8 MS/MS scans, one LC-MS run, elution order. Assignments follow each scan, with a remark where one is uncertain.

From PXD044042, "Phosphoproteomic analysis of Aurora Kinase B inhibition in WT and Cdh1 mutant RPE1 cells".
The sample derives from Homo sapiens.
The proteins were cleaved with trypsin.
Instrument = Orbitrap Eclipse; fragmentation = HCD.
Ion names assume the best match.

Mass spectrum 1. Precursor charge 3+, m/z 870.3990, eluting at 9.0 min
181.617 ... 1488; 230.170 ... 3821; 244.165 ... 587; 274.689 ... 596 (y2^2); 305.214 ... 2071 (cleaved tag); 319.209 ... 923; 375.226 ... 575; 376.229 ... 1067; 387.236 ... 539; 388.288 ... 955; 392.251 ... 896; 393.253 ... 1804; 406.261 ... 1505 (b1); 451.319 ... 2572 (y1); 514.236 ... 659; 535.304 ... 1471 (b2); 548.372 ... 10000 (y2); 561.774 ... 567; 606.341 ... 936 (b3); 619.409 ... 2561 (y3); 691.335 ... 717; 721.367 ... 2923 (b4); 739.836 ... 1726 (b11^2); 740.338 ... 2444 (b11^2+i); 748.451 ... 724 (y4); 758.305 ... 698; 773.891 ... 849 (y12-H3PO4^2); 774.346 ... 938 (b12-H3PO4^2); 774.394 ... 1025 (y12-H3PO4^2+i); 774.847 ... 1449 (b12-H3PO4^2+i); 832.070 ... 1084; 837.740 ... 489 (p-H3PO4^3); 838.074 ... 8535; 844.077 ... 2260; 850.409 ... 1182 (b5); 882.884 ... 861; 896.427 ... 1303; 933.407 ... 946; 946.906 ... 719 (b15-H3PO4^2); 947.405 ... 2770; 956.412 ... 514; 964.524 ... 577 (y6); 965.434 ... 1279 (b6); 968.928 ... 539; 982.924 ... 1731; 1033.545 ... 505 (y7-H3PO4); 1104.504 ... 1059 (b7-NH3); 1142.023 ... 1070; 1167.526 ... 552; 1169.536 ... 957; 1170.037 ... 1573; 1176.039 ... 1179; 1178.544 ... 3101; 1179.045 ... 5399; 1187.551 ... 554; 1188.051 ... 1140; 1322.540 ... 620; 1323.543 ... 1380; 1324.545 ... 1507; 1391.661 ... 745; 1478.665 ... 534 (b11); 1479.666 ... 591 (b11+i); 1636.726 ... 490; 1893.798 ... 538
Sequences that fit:
* [TMTpro]-TEADEDRGQGDS[Phospho]SEEAPK[TMTpro], 0.98

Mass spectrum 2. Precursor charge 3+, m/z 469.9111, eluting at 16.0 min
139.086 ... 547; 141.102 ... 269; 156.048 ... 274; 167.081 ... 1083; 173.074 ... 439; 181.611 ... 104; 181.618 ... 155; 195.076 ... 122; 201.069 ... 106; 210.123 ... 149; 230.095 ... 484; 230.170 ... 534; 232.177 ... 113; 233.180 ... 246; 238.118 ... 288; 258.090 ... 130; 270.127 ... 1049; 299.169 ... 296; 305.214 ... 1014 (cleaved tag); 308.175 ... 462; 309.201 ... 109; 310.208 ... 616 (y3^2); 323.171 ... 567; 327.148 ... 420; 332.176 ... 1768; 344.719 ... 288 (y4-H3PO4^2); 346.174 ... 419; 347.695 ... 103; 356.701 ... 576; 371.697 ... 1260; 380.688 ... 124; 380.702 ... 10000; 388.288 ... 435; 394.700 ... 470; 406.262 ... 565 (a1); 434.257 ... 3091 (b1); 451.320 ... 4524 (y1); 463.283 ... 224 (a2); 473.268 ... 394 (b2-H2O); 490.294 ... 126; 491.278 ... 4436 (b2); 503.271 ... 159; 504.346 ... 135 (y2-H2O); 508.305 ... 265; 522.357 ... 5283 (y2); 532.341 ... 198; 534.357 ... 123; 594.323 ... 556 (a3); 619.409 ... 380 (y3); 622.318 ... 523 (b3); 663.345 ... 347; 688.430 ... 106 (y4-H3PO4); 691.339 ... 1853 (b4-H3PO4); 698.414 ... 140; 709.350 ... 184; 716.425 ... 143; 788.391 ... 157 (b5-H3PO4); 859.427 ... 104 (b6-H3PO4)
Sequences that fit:
* [TMTpro]-EGMS[Phospho]PAK[TMTpro], 0.99

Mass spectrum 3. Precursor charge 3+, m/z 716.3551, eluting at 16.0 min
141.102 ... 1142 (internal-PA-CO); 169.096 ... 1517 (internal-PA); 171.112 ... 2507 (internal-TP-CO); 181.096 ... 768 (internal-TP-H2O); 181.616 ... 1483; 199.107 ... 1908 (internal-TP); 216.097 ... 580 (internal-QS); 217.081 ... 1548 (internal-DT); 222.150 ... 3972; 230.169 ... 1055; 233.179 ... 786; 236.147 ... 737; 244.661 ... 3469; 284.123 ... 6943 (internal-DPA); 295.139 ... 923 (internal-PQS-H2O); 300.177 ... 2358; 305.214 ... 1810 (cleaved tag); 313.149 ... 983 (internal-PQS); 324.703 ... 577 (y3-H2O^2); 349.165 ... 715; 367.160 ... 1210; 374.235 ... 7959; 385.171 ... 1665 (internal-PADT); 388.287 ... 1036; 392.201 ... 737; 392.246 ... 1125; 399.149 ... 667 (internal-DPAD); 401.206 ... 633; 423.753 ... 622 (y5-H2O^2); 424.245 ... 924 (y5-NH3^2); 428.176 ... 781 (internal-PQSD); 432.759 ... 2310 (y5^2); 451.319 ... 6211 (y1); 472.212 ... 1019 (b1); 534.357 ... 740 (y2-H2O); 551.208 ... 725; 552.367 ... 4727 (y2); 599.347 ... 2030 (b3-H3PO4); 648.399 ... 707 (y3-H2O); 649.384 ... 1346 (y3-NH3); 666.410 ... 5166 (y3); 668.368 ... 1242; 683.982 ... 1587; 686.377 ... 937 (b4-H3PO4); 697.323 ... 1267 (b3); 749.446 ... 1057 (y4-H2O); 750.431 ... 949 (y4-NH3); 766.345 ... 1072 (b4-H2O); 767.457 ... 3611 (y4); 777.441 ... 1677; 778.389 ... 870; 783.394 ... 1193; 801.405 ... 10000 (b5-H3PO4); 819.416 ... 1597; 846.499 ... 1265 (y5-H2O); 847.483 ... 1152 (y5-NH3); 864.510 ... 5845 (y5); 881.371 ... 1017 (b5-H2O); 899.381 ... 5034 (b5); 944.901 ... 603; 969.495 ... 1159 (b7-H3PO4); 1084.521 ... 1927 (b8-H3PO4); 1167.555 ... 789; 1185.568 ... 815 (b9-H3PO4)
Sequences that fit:
* [TMTpro]-S[Phospho]PQSDPADTPTNTK[TMTpro], 0.99

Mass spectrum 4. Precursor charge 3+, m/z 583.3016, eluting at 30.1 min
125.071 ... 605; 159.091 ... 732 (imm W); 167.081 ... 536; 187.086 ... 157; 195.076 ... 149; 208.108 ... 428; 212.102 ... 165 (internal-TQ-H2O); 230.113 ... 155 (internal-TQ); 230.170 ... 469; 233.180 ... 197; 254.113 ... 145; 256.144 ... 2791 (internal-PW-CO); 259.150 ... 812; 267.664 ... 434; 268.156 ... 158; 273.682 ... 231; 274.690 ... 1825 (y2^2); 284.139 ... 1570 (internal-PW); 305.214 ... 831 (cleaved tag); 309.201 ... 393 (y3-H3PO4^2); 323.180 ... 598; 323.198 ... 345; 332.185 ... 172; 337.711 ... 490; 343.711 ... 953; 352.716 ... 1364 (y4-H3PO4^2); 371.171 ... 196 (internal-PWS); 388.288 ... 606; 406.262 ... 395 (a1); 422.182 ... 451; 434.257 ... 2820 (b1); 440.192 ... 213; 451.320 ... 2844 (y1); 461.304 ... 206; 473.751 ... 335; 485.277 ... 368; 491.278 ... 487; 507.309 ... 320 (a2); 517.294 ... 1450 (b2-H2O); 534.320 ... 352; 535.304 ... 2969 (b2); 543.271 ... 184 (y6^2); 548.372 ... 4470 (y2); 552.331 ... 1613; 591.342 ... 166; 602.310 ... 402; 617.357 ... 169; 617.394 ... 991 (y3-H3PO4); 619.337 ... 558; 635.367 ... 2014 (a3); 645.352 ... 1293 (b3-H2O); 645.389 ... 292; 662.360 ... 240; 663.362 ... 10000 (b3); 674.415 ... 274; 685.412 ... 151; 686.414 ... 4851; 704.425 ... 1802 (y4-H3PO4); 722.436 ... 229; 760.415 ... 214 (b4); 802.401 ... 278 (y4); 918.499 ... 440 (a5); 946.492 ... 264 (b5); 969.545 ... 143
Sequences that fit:
* [TMTpro]-ETQPWSS[Phospho]PK[TMTpro], 0.99

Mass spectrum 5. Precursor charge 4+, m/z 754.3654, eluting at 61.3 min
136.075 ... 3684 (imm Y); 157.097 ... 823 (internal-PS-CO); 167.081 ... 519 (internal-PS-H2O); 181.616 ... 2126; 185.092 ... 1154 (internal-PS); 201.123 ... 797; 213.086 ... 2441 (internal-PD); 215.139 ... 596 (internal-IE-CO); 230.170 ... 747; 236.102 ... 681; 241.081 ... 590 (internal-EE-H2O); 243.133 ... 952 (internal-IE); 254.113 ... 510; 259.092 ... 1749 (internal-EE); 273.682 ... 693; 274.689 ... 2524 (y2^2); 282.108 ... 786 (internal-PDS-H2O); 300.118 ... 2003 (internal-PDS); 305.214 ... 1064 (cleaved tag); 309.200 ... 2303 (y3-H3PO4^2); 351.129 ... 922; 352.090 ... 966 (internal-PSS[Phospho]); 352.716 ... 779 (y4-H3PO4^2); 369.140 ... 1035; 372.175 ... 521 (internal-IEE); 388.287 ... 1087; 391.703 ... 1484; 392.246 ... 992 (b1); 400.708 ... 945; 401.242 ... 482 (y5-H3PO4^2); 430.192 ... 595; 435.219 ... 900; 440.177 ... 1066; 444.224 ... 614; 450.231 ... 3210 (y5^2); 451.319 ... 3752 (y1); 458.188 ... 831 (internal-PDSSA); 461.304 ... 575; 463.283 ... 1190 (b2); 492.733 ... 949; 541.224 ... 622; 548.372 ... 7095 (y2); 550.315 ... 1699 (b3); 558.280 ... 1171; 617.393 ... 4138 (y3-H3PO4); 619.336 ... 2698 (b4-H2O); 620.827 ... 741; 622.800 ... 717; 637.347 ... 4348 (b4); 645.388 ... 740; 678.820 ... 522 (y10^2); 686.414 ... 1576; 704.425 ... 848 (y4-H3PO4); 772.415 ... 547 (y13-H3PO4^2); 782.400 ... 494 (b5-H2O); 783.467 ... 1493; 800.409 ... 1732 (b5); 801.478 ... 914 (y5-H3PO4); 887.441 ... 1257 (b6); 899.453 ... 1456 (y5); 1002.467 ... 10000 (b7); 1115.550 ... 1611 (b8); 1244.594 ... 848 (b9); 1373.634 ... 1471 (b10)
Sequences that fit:
* [TMTpro]-SASSYSDIEEIATPDSSAPSS[Phospho]PK[TMTpro], 0.99

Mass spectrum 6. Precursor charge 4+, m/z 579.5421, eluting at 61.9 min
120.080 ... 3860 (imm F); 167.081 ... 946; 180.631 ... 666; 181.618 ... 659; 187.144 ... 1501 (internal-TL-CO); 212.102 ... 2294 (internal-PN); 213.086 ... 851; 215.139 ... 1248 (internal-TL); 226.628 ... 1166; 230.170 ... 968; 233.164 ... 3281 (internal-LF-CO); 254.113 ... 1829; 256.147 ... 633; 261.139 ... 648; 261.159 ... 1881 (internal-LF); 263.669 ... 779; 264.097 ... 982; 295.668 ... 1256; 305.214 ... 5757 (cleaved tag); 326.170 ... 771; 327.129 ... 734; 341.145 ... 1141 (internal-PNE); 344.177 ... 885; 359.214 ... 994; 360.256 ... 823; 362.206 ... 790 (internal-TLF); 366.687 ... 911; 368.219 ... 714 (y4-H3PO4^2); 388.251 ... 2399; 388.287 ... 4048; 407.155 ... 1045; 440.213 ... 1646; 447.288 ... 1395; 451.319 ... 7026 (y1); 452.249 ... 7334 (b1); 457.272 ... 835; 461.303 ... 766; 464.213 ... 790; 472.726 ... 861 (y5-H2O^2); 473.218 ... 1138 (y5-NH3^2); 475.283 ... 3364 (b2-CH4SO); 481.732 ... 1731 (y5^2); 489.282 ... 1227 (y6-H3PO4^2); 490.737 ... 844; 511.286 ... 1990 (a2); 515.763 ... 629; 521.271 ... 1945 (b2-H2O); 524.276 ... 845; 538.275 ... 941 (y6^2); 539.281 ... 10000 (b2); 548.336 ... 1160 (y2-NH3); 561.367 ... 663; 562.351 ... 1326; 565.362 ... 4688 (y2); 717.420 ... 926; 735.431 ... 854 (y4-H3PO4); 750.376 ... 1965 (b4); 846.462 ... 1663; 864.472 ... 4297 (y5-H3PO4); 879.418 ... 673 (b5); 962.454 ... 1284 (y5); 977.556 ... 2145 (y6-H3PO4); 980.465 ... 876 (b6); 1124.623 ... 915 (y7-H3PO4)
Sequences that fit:
* [TMTpro]-M[Oxidation]SPNETLFLES[Phospho]TNK[TMTpro], 0.75
* [TMTpro]-M[Oxidation]SPNETLFLEST[Phospho]NK[TMTpro], 0.25
Same sequence; the site is what is uncertain.

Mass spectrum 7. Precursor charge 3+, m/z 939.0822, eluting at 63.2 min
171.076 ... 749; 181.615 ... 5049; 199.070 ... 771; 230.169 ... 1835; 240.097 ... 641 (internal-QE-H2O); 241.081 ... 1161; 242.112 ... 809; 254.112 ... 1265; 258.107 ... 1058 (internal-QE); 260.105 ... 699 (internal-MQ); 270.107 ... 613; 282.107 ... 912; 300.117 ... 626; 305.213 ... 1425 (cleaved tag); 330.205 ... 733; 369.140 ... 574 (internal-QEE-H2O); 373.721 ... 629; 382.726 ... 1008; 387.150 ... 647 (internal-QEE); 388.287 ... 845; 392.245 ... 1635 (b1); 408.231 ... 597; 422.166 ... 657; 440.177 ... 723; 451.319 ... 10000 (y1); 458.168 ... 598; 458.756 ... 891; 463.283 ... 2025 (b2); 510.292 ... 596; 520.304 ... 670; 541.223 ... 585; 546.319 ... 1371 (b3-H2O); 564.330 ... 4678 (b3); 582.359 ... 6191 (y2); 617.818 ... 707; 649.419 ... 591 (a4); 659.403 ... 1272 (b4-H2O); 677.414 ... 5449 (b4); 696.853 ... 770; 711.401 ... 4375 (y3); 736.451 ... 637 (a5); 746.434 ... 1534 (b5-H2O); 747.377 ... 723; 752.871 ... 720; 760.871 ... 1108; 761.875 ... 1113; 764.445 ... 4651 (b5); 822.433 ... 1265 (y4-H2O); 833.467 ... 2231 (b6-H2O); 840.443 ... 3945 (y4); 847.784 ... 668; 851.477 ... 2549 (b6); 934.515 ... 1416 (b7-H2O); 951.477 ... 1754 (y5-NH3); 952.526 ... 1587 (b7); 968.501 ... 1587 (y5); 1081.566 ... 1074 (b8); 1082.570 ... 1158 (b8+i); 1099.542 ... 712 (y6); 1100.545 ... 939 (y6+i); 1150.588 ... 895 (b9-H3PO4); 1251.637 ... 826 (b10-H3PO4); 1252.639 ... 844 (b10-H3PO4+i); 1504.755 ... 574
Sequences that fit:
* [TMTpro]-SATLSSTES[Phospho]TAS[Phospho]EMQEEMK[TMTpro], 0.75
* [TMTpro]-SATLSSTEST[Phospho]AS[Phospho]EMQEEMK[TMTpro], 0.15
* [TMTpro]-SATLSSTES[Phospho]T[Phospho]ASEMQEEMK[TMTpro], 0.05
Same sequence; the site is what is uncertain.

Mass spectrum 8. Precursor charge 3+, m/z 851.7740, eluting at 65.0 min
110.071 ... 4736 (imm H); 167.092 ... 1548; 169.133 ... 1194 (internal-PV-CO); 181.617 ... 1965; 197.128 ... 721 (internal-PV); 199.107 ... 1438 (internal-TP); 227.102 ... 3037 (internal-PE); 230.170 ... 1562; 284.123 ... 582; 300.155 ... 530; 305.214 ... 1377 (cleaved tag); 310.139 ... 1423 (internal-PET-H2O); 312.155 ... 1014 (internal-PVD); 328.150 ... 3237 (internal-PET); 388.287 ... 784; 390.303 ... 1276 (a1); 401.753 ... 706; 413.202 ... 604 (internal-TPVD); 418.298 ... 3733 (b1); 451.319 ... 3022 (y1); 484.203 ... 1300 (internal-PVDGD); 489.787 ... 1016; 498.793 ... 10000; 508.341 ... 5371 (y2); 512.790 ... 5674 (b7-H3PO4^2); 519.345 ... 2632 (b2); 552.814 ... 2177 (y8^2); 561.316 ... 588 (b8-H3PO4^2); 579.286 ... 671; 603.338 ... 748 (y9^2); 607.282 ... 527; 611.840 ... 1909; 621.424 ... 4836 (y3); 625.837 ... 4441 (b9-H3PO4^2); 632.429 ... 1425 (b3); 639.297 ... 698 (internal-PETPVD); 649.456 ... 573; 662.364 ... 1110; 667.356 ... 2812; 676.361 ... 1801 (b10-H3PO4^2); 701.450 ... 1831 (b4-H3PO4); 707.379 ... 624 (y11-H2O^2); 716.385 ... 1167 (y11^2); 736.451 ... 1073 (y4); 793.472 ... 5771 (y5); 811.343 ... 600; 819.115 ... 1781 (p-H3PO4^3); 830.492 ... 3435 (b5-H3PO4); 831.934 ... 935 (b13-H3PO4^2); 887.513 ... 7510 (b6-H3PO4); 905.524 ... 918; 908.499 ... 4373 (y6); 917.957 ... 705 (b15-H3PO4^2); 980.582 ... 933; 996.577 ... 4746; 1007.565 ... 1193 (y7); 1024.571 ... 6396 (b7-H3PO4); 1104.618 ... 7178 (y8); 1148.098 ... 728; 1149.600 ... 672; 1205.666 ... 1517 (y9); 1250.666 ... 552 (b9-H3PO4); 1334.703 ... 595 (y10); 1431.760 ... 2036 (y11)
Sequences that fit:
* [TMTpro]-LTLS[Phospho]EGHPETPVDGDLGK[TMTpro], 0.99